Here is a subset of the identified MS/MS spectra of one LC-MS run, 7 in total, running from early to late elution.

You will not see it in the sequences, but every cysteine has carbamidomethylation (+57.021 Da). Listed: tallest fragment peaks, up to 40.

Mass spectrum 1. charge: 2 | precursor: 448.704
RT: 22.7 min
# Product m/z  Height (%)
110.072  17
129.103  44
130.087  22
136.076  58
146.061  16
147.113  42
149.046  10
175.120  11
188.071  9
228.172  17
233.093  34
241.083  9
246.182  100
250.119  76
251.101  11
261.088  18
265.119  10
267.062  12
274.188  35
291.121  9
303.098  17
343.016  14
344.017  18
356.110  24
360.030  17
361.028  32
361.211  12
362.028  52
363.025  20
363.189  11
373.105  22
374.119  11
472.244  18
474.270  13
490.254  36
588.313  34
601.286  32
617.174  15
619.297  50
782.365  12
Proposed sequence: NYEEDVK
ID confidence: very strong
Annotated peaks:
246.182,y2
250.119,a2
136.076,Imm-Y
619.297,y5
129.103,y1-H2O
147.113,y1
490.254,y4
601.286,y5-H2O
356.110,internal-EED-H2O
130.087,y1-NH3
472.244,y4-H2O
261.088,b2-NH3
228.172,y2-H2O
782.365,y6
361.211,y3
374.119,internal-EED

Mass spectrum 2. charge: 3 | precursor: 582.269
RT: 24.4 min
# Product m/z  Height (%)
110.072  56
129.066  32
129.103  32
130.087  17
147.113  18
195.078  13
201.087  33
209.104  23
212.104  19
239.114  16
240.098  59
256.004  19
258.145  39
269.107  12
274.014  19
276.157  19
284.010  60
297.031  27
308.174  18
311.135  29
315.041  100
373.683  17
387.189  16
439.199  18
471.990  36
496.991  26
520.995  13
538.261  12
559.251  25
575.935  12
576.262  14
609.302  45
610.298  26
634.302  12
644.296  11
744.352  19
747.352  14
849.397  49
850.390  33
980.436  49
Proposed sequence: QQAEVAHMSQTQEEK via the M+1 peak
ID confidence: strong
Annotated peaks:
240.098,b2-NH3
110.072,Imm-H
849.397,y7
980.436,y8
609.302,b6-H2O
258.145,y2-H2O
201.087,internal-AE
129.103,y1-H2O
311.135,b3-NH3
559.251,y9++
209.104,internal-AH
276.157,y2
744.352,y13++
147.113,y1
308.174,internal-VAH
439.199,b4-H2O
130.087,y1-NH3
373.683,b7-H2O++
239.114,b2-H2O
387.189,y3-H2O
747.352,b7-NH3
576.262,precursor-NH3+++
575.935,precursor-H2O+++
269.107,internal-HM
634.302,y5
538.261,b5-H2O
644.296,y11++

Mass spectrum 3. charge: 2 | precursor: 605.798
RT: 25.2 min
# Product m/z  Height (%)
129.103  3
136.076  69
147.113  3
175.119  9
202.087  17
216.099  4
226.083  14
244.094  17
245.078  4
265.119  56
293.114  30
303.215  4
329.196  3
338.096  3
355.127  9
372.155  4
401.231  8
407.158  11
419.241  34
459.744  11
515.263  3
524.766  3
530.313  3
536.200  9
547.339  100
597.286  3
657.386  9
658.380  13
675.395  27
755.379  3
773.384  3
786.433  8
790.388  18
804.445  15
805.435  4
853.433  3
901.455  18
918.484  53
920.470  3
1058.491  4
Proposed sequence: YENEQPFRK
ID confidence: very strong
Annotated peaks:
547.339,y4
136.076,Imm-Y
265.119,a2
918.484,y7
293.114,b2
675.395,y5
901.455,y7-NH3
244.094,internal-EN
804.445,y6
226.083,internal-EN-H2O
407.158,b3
459.744,y7++
536.200,b4
401.231,internal-PFR
786.433,y6-H2O
216.099,internal-EN-CO
303.215,y2
372.155,internal-NEQ
515.263,y8-H2O++
147.113,y1
530.313,y4-NH3
597.286,precursor-NH3++
129.103,y1-H2O

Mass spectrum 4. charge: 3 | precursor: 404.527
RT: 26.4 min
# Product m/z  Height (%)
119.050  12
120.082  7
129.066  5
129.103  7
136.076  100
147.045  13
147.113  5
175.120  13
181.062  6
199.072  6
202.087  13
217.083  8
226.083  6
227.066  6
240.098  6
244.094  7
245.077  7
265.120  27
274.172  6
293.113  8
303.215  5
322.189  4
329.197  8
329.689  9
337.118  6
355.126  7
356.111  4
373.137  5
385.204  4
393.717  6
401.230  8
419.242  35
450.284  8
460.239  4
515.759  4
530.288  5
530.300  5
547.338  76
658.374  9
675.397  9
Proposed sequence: YEN[+0.9840]EQPFRK
ID confidence: strong
Annotated peaks:
136.076,Imm-Y
547.338,y4
265.120,a2
675.397,y5
329.689,y5-NH3++
658.374,y5-NH3
450.284,y3
217.083,internal-EN[+0.9840]-CO
293.113,b2
401.230,internal-PFR
355.126,internal-N[+0.9840]EQ-H2O
129.103,y1-H2O
245.077,internal-EN[+0.9840]
120.082,Imm-F
274.172,y4++
227.066,internal-EN[+0.9840]-H2O
393.717,y6-H2O++
147.113,y1
303.215,y2
373.137,internal-N[+0.9840]EQ
515.759,y8-H2O++
460.239,y7++

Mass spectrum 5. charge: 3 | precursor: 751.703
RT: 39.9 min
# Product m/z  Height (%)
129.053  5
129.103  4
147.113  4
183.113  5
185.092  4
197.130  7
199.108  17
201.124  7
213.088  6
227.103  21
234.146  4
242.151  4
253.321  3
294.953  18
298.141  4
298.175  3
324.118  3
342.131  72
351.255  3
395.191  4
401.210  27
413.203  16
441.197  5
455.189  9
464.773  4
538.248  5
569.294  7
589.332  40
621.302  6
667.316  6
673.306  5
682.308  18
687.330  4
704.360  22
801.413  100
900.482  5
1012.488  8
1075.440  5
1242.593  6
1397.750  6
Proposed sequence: EVSPLTQEGAPEDVPDGGQISK
ID confidence: strong
Annotated peaks:
801.413,y8
342.131,internal-PED
589.332,y6
401.210,y8++
704.360,y7
227.103,internal-PE
199.108,internal-PE-CO
413.203,b4
455.189,internal-PDGGQ
1012.488,b10
201.124,a2
197.130,internal-VP
569.294,internal-PLTQE
621.302,y12++
213.088,internal-PD
441.197,internal-PEDV
900.482,y9
242.151,internal-QI
147.113,y1
298.141,b3-H2O
395.191,b4-H2O
129.103,y1-H2O
687.330,y7-NH3
234.146,y2
185.092,internal-SP
324.118,internal-PED-H2O
298.175,internal-SPL

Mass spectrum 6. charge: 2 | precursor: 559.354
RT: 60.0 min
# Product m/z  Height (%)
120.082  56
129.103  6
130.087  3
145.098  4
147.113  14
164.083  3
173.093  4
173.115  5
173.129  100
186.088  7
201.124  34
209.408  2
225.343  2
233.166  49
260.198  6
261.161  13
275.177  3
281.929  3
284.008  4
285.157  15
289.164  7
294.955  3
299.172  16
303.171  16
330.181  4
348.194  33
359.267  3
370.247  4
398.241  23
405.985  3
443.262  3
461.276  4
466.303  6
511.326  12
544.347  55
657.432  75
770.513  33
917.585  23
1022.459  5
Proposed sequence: SLFILGQVIK
ID confidence: very strong
Annotated peaks:
173.129,a2
657.432,y6
120.082,Imm-F
544.347,y5
233.166,internal-LF-CO
201.124,b2
348.194,b3
770.513,y7
917.585,y8
398.241,internal-LGQV
299.172,internal-LGQ
285.157,internal-GQV
147.113,y1
261.161,internal-LF
186.088,internal-GQ
260.198,y2
129.103,y1-H2O
330.181,b3-H2O
461.276,b4
359.267,y3
443.262,b4-H2O
130.087,y1-NH3

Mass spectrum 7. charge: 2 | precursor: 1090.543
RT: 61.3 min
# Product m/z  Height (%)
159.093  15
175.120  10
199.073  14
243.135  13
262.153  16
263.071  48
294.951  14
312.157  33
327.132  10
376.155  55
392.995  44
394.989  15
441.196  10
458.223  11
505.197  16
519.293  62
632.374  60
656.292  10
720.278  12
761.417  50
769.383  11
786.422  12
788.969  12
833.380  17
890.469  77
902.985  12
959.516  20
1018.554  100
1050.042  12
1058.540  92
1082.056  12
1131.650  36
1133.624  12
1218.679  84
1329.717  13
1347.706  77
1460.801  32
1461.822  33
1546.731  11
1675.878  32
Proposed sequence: M[+15.9949]DLESQIESLKEELGSLSR
ID confidence: very strong
Annotated peaks:
1018.554,y9
1058.540,precursor-CH4SO++
1218.679,y11
890.469,y8
1347.706,y12
519.293,y5
632.374,y6
376.155,b3
761.417,y7
263.071,b2
1131.650,y10
312.157,b3-CH4SO
1675.878,y15
1460.801,y13
959.516,y17++
833.380,b7
505.197,b4
262.153,y2
199.073,b2-CH4SO
243.135,internal-LE
1329.717,y12-H2O
902.985,y16++
786.422,y14-NH3++
720.278,b6
458.223,internal-LESQ
175.120,y1
441.196,b4-CH4SO
656.292,b6-CH4SO

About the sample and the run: Organism(s): Homo sapiens. Protein cleavage by trypsin. Ions fragmented via HCD.